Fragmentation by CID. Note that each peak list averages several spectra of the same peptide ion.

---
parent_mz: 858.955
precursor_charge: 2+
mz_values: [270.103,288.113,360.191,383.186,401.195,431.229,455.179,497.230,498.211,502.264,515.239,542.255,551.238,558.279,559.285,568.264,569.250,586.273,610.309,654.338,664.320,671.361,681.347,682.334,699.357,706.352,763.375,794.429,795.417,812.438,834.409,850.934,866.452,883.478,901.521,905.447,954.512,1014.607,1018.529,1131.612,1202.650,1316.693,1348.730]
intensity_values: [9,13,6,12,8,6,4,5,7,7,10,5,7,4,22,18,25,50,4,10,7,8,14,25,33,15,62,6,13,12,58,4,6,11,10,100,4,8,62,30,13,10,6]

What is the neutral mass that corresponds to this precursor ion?
A neutral mass of 1715.895 Da follows from (m/z − 1.00728) × 2.

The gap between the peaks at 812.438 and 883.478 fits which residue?
The peaks are 71.040 apart, matching alanine (A) with residue mass 71.037.

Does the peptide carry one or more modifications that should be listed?
The answer is no.

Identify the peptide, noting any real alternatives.
- DATLNALIAAGFGAAGQR: very high, 99%

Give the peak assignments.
{"270.10": "b3-H2O", "288.11": "b3", "360.19": "y3", "383.19": "b4-H2O", "401.20": "b4", "431.23": "y4", "497.23": "b5-H2O", "498.21": "b5-NH3", "502.26": "y5", "515.24": "b5", "542.26": "y6-NH3", "558.28": "a6", "559.29": "y6", "568.26": "b6-H2O", "569.25": "b6-NH3", "586.27": "b6", "671.36": "a7", "681.35": "b7-H2O", "682.33": "b7-NH3", "699.36": "b7", "706.35": "y7", "763.38": "y8", "794.43": "b8-H2O", "795.42": "b8-NH3", "812.44": "b8", "834.41": "y9", "866.45": "b9-NH3", "883.48": "b9", "905.45": "y10", "954.51": "b10", "1018.53": "y11", "1131.61": "y12", "1202.65": "y13", "1316.69": "y14"}

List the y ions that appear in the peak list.
y3, y4, y5, y6, y7, y8, y9, y10, y11, y12, y13 and y14.

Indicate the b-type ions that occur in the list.
b3, b4, b5, b6, b7, b8, b9 and b10.

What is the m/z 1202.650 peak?
For m/z 1202.650, the assignment is y13: the last 13 residues (ALIAAGFGAAGQR), charge 1+.

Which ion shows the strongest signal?
It is y10 at m/z 905.447: the last 10 residues (AAGFGAAGQR), charge 1+.